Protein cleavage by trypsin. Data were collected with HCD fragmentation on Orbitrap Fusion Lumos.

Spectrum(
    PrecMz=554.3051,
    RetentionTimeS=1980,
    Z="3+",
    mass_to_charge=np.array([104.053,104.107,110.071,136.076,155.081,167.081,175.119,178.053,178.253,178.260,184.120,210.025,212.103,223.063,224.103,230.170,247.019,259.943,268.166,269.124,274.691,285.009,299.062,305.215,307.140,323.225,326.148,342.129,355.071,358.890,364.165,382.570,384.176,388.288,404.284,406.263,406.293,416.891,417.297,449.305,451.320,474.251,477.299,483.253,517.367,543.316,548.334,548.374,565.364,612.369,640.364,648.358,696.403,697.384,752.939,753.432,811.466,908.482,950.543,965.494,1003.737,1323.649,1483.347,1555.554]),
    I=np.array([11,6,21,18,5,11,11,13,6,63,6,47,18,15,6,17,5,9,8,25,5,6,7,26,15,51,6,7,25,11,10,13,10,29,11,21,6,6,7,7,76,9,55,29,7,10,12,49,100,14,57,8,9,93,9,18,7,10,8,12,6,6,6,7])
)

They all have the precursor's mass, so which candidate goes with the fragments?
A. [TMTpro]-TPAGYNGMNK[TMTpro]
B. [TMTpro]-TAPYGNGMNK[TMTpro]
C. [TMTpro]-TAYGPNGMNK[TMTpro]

Answer: C
Ion matches (b and y): 7 for A, 8 for B and 10 for C.

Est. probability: 0.99
Fragment matches: y1 at 451.320, y2 at 565.364, y3 at 696.403, y4 at 753.432, b1 at 406.263, b2 at 477.299, b3 at 640.364, b4 at 697.384, b6 at 908.482, b7 at 965.494, y2-NH3 at 548.334, y6-NH3 2+ at 474.251, a2 at 449.305, a3 at 612.369, internal GP at 155.081, internal PN at 212.103, internal GPN at 269.124, internal GPNG at 326.148, imm M at 104.053, imm Y at 136.076, cleaved tag at 305.215